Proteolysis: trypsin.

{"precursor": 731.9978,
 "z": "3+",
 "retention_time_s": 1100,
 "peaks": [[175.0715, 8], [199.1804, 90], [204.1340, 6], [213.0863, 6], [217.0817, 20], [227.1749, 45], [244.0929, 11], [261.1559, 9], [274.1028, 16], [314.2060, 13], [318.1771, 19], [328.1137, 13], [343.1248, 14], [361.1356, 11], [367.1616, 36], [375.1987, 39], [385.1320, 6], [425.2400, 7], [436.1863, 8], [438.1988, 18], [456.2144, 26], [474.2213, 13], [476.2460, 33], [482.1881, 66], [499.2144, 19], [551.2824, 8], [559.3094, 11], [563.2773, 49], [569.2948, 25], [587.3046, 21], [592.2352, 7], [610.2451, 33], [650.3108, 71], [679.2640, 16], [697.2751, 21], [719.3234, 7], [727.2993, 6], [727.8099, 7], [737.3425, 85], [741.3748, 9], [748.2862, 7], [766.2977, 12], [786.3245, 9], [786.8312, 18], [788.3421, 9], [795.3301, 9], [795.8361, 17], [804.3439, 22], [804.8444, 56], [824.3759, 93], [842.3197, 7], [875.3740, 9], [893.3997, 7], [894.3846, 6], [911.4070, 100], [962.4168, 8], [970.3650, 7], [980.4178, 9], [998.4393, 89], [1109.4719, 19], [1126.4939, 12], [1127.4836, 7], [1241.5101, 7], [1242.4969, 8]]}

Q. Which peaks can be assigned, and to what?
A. y2 at 204.1340, y3 at 261.1559, y4 at 318.1771, y5 at 375.1987, y6 at 476.2460, y7 at 563.2773, y8 at 650.3108, y9 at 737.3425, y10 at 824.3759, y11 at 911.4070, y12 at 998.4393, y13 at 1126.4939, y14 at 1241.5101, y16++ at 727.2993, y18++ at 804.3439, b2 at 227.1749, b3 at 314.2060, b6 at 587.3046, b8 at 741.3748, y9-H2O at 719.3234, y11-H2O at 893.3997, y11-NH3 at 894.3846, y12-H2O at 980.4178, y13-NH3 at 1109.4719, y18-H2O++ at 795.3301, y18-NH3++ at 795.8361, b4-H2O at 425.2400, b6-H2O at 569.2948, a2 at 199.1804, a6 at 559.3094, SS internal at 175.0715, PD internal at 213.0863, SE internal at 217.0817, DQ internal at 244.0929, SEG internal at 274.1028, PDD internal at 328.1137, SEGS internal at 361.1356, PGPD internal at 367.1616, PGPDD internal at 482.1881, PGPDDQ internal at 610.2451

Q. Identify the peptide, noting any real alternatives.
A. LISEGSPGPDDQSSSSSSTGGGGK
Reliability: high

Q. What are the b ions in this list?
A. b2, b3, b6 and b8.

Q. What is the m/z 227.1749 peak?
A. For m/z 227.1749, the assignment is b2: the first 2 residues (LI), charge 1+.

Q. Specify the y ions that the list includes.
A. y2, y3, y4, y5, y6, y7, y8, y9, y10, y11, y12, y13, y14, y16 and y18.

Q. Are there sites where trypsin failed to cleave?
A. It has none.